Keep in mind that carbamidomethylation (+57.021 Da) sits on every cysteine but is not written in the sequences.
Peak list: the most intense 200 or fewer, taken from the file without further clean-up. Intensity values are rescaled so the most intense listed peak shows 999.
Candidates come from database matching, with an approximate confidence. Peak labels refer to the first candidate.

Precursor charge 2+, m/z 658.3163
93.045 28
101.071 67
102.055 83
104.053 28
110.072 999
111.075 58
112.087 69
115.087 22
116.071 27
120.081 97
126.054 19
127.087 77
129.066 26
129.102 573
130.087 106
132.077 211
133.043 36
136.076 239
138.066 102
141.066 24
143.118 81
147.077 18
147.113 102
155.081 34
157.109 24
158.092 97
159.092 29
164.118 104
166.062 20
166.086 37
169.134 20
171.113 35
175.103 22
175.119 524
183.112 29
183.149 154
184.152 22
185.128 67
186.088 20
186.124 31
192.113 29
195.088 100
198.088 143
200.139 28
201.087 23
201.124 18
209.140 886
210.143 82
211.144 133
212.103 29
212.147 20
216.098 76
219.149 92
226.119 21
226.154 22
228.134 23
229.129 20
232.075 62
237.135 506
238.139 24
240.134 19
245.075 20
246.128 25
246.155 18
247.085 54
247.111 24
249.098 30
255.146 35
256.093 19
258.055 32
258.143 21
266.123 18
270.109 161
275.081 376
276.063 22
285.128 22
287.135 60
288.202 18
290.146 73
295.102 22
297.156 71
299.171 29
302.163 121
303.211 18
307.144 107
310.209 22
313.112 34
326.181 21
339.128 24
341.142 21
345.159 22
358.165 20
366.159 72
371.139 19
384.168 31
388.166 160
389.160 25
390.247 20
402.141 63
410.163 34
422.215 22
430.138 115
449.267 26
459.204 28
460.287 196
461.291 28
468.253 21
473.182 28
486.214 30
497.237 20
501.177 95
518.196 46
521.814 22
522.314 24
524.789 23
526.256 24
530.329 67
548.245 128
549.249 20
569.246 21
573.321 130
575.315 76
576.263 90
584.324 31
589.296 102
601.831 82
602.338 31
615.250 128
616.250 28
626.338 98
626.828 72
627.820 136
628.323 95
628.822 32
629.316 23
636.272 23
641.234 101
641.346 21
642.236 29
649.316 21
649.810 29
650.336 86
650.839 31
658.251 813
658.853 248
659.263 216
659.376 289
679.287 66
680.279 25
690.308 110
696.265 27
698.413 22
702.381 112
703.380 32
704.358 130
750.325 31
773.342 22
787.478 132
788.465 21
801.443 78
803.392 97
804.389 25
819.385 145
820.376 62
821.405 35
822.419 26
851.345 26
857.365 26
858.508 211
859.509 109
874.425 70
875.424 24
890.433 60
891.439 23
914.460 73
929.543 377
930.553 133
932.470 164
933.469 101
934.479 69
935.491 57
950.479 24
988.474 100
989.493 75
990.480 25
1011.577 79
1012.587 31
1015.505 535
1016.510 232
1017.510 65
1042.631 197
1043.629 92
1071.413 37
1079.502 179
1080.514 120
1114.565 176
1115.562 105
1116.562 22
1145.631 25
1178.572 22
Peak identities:
y1 +R 175.119
y2 +A 246.155
y4 +LT 460.287
y5 +D 575.315
y6 +E 704.358
y7 +D 819.385
y8 +I 932.470
y9 +M[Oxidation] 1079.502
y10 +V 1178.572
b2 +HV 237.135
b3 +M[Oxidation] 384.168
y1-H2O 157.109
y1-NH3 158.092
y2-NH3 229.129
y8-H2O 914.460
y9-CH4SO 1015.505
b3-H2O 366.159
a2 209.140
prec-H2O++ 649.316
prec-NH3++ 649.810
imm E 102.055
imm M 104.053
imm H 110.072
imm R-NH3 112.087
imm H isotope 111.075
a2 isotope 210.143
b2 isotope 238.139
y4 isotope 461.291
y8 isotope 933.469
y8 2nd isotope 934.479
y9-CH4SO isotope 1016.510
y9-CH4SO 2nd isotope 1017.510
y9 isotope 1080.514
Top candidate: HVM[Oxidation]IDEDLTAR
ID confidence: firm, 99%
Competing matches: none
Modified residues: oxidation on M3 | Theoretical neutral mass: 1314.6238 Da | Error: -4.4 ppm | Matched intensity: 32% | Taxon: Dreissena polymorpha

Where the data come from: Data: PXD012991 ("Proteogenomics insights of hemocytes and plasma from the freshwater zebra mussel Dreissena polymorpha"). The sample material stems from Dreissena polymorpha. Protease used: trypsin. For these measurements the instrument was Q Exactive.